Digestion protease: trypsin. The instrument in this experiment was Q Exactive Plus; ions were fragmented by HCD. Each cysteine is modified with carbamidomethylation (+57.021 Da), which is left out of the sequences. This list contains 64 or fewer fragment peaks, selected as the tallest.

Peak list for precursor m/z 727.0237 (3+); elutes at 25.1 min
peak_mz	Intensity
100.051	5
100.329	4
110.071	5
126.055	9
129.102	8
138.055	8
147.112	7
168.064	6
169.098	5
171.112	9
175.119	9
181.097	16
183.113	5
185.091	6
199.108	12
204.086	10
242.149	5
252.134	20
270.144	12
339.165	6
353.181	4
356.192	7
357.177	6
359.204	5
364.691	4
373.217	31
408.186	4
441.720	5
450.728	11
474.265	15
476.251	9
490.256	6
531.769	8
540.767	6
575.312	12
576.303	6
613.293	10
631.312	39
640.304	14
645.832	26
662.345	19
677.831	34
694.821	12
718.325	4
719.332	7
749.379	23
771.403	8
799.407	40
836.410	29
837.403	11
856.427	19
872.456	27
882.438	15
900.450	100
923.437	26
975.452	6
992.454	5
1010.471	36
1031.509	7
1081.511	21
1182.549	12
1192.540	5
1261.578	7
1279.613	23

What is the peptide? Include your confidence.
RSNVSSPATPTASSSSSTTPTR
Confidence in the match: 99%

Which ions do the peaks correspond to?
b9 = 900.450, b8 = 799.407, b6 = 631.312, y10 = 1010.471, y3 = 373.217, y8 = 836.410, a9 = 872.456, y9 = 923.437, y7 = 749.379, y13 = 1279.613, y11 = 1081.511, int. PAT-18 = 252.134, y6 = 662.345, int. TP-18 = 181.097, b9-18 = 882.438, y4 = 474.265, y13^2 = 640.304, int. PAT = 270.144, y5 = 575.312, int. TP = 199.108, y12 = 1182.549, b9^2 = 450.728, b6-18 = 613.293, int. TP-28 = 171.112, y1 = 175.119, a8 = 771.403, y13-18 = 1261.578, y3-17 = 356.192, int. SP = 185.091, b10-18^2 = 490.256, b12-18^2 = 576.303, int. SPAT = 357.177, b11-18^2 = 540.767, b9-18^2 = 441.720, int. PA = 169.098, y10-18 = 992.454, b7^2 = 364.691

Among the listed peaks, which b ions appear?
b6, b7, b8 and b9.

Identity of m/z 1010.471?
The signal at m/z 1010.471 is annotated y10: the last 10 residues (SSSSSTTPTR), charge 1+.

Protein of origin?
TP53-binding protein 1 (TP53BP1, Q12888), residues 1630 to 1651.